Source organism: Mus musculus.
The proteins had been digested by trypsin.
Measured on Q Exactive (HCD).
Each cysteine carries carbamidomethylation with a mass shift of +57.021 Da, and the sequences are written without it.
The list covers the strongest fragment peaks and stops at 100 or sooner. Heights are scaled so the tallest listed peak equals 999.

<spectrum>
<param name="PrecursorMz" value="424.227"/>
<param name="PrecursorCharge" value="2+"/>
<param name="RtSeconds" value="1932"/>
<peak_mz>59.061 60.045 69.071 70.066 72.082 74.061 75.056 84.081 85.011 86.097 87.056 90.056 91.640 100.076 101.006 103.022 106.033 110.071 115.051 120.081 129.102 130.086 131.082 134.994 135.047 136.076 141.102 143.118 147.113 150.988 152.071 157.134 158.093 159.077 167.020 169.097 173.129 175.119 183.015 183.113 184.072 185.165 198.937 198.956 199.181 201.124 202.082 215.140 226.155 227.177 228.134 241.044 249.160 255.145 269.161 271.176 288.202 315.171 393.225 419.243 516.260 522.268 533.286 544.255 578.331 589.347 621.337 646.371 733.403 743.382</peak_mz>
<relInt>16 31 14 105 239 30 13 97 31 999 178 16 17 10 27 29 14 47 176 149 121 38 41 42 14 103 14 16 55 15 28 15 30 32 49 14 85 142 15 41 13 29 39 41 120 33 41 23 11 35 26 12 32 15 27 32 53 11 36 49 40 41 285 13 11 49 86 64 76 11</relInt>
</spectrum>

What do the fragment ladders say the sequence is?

Precursor neutral mass is 846.439 Da (m/z 424.227, charge state 2+).

Reading from the C-terminal end, the y series starts at water plus a proton (19.018):
y1 175.119: +156.101 = R
y2 288.202: +113.083 = L/I
y3 419.243: +131.041 = M
y4 533.286: +114.043 = N
y5 646.371: +113.085 = L/I
y6 733.403: +87.032 = S
Final y -> MH+: 114.04 = a mass that would fit N, or G + G

For the b series, read from the N-terminus and start from a proton (1.007):
b? 115.051: +114.044 = a mass that would fit N, or G + G
b? 202.082: +87.031 = S
b? 315.171: +113.089 = L/I

The steps fix <gap 114.044>SLNMLR, where a mass stands for residues that they leave open. Any L could be I.

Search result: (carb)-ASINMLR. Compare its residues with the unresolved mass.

- (carb)-A: calculated 114.043, observed 114.044
The peptide's calculated mass is 846.438 Da.

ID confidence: strong, 90%
Matched peaks:
* 175.119 = y1
* 288.202 = y2
* 419.243 = y3
* 533.286 = y4
* 646.371 = y5
* 733.403 = y6
* 115.051 = b1
* 202.082 = b2
* 315.171 = b3
* 158.093 = y1-NH3
* 271.176 = y2-NH3
* 516.260 = y4-NH3
* 184.072 = b2-H2O
* 87.056 = a1
* 173.129 = internal SI-CO
* 183.113 = internal SI-H2O
* 201.124 = internal SI
* 228.134 = internal IN
* 60.045 = imm S
* 86.097 = imm L/I